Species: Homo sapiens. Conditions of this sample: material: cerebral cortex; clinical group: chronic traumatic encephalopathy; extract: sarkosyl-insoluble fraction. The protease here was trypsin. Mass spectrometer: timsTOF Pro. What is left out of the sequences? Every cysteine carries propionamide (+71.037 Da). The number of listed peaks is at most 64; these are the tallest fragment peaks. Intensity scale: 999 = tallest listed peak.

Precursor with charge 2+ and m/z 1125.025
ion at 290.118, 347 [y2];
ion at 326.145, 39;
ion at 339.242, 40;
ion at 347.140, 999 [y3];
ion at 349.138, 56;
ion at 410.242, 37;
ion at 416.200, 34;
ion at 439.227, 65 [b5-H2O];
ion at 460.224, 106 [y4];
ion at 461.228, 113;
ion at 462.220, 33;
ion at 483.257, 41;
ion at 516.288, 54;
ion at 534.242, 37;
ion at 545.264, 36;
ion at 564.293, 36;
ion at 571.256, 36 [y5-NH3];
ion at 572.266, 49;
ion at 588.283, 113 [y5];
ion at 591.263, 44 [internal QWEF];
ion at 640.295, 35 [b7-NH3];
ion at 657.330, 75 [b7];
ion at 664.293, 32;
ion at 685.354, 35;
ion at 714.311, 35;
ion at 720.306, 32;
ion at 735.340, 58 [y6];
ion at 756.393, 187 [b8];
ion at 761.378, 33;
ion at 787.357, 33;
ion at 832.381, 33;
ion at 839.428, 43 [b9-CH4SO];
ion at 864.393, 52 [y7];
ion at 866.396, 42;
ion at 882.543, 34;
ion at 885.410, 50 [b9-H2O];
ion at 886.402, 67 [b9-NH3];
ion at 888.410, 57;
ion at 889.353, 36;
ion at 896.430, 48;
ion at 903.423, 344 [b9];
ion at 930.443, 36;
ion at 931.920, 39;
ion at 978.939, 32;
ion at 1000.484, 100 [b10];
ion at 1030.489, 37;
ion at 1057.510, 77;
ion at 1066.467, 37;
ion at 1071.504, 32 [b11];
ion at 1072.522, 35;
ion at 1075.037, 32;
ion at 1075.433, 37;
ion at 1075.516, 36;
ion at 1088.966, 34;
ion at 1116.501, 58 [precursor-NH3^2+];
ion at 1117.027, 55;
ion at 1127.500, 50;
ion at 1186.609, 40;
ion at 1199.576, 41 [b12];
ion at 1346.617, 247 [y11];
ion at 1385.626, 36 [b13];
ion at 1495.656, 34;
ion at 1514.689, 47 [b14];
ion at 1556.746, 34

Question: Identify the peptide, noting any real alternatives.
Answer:
#1 IAGTNAEVM[Oxidation]PAQWEFQIGPC, probability 0.99